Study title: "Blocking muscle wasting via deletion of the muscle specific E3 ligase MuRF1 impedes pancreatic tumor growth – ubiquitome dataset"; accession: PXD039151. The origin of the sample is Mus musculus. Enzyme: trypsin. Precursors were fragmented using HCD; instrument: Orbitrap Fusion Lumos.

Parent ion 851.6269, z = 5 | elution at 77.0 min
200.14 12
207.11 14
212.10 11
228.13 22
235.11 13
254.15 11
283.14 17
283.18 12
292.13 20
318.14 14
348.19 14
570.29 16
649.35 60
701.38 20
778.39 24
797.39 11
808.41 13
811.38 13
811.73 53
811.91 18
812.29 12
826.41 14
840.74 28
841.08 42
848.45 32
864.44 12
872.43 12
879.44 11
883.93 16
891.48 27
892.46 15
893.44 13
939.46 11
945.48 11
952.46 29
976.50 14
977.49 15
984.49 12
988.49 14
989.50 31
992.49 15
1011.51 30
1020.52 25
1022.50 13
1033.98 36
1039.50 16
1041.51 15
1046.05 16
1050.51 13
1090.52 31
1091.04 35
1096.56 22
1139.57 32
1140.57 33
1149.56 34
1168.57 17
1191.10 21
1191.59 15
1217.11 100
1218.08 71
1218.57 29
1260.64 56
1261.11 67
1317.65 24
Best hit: KKDSEIFYQFTSFLSPGVIYHC(+57.02)DLTKEELEPMVFR - 99%
Molecular formula: C196H293N45O57S2; Monoisotopic mass: 4253.0853 Da; Error: +3.0 ppm; Intensity explained: 52%; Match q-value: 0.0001; Protein's organism: Mus musculus; Precursor neutral mass: 4253.098 Da
Marked peaks:
200.14 12 ?
207.11 14 int(SF-CO)
212.10 11 ?
228.13 22 ?
235.11 13 int(SF)
254.15 11 int(PGV)
283.14 17 ?
283.18 12 ?
292.13 20 int(YQ)
318.14 14 ?
348.19 14 int(SFL)
570.29 16 b9²⁺
649.35 60 y5
701.38 20 b6
778.39 24 y6
797.39 11 ?
808.41 13 ?
811.38 13 b13²⁺
811.73 53 y20³⁺
811.91 18 ?
812.29 12 ?
826.41 14 ?
840.74 28 y21³⁺
841.08 42 ?
848.45 32 b7
864.44 12 ?
872.43 12 ?
879.44 11 ?
883.93 16 y14²⁺
891.48 27 y7
892.46 15 ?
893.44 13 ?
939.46 11 ?
945.48 11 ?
952.46 29 y15²⁺
976.50 14 ?
977.49 15 ?
984.49 12 ?
988.49 14 b17²⁺
989.50 31 ?
992.49 15 ?
1011.51 30 b8
1020.52 25 y8
1022.50 13 ?
1033.98 36 y16²⁺
1039.50 16 ?
1041.51 15 ?
1046.05 16 ?
1050.51 13 ?
1090.52 31 y17²⁺
1091.04 35 ?
1096.56 22 ?
1139.57 32 b9
1140.57 33 b9 13C
1149.56 34 y9
1168.57 17 y19²⁺
1191.10 21 ?
1191.59 15 ?
1217.11 100 y20²⁺
1218.08 71 ?
1218.57 29 ?
1260.64 56 y21²⁺
1261.11 67 ?
1317.65 24 ?